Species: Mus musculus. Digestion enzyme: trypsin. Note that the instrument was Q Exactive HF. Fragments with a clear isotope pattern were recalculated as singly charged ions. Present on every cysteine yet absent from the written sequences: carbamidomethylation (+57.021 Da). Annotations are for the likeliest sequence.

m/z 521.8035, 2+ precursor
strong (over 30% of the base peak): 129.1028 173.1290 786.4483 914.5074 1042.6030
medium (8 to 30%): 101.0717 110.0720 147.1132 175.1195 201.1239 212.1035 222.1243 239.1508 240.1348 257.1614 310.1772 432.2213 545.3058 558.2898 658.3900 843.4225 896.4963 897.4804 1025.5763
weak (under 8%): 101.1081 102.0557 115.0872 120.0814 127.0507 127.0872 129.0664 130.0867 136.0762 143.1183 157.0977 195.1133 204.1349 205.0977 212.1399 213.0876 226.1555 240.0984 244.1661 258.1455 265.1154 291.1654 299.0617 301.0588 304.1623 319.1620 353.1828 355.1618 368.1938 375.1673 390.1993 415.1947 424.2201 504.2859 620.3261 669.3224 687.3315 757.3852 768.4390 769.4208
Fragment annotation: Imm-Q 101.0717; a(1) 101.1081; Imm-E 102.0557; y(1) 175.1195; b(2)-H2O 239.1508; b(2)-NH3 240.1348; b(2) 257.1614; y(2) 304.1623; b(3)-NH3 368.1938; y(3)-NH3 415.1947; y(3) 432.2213; y(4) 545.3058; y(5) 658.3900; y(6)-H2O 768.4390; y(6)-NH3 769.4208; y(6) 786.4483; y(7)-H2O 896.4963; y(7)-NH3 897.4804; y(7) 914.5074; precursor 1042.6030
Top candidate: KQQLLQER
Conf.: secure, 99%
Alternative assignments: none
PTMs: none; Formula: C44H79N15O14; Precursor mass error: -0.6 ppm; Explained intensity: 45%; Bonds covered: 7 of 7; From protein: TATA box-binding protein-associated factor RNA polymerase I subunit C (Taf1c, Q6PDZ2); Location: 526-533; Protein's organism: Mus musculus; Neutral mass: 1041.592 Da; Residues whose order the peaks leave open: none